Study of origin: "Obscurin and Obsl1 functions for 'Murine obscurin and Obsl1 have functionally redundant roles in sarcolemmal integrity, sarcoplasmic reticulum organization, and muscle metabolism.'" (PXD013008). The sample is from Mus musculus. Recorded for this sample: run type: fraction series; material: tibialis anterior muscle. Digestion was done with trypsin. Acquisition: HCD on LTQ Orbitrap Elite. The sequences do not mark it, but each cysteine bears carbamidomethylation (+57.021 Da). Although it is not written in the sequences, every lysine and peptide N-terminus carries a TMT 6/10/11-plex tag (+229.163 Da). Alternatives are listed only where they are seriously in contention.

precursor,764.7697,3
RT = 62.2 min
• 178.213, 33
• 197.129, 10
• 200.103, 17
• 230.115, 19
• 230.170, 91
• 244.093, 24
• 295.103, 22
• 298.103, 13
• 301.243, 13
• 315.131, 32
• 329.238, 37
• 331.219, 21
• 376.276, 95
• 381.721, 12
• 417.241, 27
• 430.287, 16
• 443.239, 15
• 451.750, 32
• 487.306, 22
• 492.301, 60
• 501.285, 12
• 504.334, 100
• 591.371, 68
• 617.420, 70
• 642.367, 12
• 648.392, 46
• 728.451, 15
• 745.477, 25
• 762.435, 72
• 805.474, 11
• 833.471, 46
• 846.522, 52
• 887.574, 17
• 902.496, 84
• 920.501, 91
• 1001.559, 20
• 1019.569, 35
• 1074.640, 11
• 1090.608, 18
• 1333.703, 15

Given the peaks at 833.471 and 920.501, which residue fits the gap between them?
The gap comes to 87.030. The residue that fits is serine (S), residue mass 87.032.

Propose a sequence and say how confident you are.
{"VYVGNASVAQDITQLQK": 0.99}

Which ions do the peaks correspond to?
376.276 -> y1 +K | 504.334 -> y2 +Q | 617.420 -> y3 +L | 745.477 -> y4 +Q | 846.522 -> y5 +T | 1074.640 -> y7 +DI | 329.238 -> b1 +V | 492.301 -> b2 +Y | 591.371 -> b3 +V | 648.392 -> b4 +G | 762.435 -> b5 +N | 833.471 -> b6 +A | 920.501 -> b7 +S | 1019.569 -> b8 +V | 1090.608 -> b9 +A | 1333.703 -> b11 +QD | 487.306 -> y2-17 | 728.451 -> y4-17 | 902.496 -> b7-18 | 1001.559 -> b8-18 | 301.243 -> a1 | 805.474 -> a6 | 200.103 -> internal AQ | 230.115 -> internal TQ | 244.093 -> internal QD | 315.131 -> internal AQD | 230.170 -> intact tag

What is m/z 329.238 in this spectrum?
The ion observed at m/z 329.238 is b1. It represents the first residue (V), charge 1+.